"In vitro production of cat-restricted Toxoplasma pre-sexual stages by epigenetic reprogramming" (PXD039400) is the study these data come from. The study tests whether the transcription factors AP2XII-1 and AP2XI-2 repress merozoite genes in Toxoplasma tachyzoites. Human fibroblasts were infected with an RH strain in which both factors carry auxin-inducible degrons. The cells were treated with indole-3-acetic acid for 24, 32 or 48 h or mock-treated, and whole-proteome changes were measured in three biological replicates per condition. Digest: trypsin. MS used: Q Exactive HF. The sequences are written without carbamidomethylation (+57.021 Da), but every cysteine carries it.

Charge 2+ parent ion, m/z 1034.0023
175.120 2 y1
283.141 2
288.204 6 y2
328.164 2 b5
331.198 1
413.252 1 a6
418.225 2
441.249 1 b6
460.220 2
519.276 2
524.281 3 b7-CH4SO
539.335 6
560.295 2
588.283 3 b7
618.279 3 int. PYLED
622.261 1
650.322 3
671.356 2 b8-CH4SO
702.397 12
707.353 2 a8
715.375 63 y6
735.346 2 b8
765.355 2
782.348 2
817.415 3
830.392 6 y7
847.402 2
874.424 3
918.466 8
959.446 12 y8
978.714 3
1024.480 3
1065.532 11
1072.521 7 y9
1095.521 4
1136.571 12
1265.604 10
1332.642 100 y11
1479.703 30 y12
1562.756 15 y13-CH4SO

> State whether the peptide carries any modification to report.
Yes (oxidation on M7).

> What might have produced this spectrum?
AAGGALM(ox)FPYLEDPNTDIR, 99%